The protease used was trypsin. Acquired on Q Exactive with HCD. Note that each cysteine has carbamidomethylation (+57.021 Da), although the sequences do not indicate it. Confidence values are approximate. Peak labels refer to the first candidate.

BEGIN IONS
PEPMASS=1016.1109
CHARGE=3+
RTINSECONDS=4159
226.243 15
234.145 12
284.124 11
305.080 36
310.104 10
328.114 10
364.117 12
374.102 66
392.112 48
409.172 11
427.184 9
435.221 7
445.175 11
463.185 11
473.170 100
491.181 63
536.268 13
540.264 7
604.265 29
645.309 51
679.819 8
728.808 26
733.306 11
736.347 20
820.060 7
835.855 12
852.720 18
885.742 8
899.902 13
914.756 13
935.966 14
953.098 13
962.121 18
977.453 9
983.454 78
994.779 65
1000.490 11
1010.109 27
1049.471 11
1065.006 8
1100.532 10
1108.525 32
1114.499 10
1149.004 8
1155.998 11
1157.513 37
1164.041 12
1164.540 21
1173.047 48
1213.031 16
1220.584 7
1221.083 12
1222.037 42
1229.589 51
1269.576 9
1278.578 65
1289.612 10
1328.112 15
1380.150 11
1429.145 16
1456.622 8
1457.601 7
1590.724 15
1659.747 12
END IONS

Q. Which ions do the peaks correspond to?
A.
234.15 → y2
305.08 → b2
328.11 → b3-CH4SO
364.12 → a3
374.10 → b3-H2O
392.11 → b3
427.18 → b4-CH4SO
435.22 → y4
463.19 → a4
473.17 → b4-H2O
491.18 → b4
536.27 → y5
540.26 → b5-CH4SO
604.27 → b5
645.31 → y12 2+
728.81 → y13 2+
733.31 → b6
736.35 → y7
835.86 → y15 2+
885.74 → y24 3+
899.90 → y16 2+
914.76 → y25 3+
935.97 → y18-H3PO4 2+
953.10 → y26 3+
983.45 → precursor-H3PO4 3+
994.78 → precursor-CH4SO 3+
1000.49 → y19-H3PO4 2+
1010.11 → precursor-H2O 3+
1049.47 → y19 2+
1065.01 → y20-H3PO4 2+
1108.53 → y21-H3PO4 2+
1149.00 → y21-NH3 2+
1156.00 → b20 2+
1157.51 → y21 2+
1173.05 → y22-H3PO4 2+
1213.03 → y22-H2O 2+
1222.04 → y22 2+
1229.59 → y23-H3PO4 2+
1269.58 → y23-H2O 2+
1278.58 → y23 2+
1289.61 → y12
1328.11 → y24 2+
1380.15 → y26-H3PO4 2+
1429.15 → y26 2+
1590.72 → b14
1659.75 → b15-H3PO4

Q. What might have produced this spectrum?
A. [+42.0106]-M[+15.9949]DSVIESEEGLKVDS[+79.9663]PNRADAETSNSK, probability 99%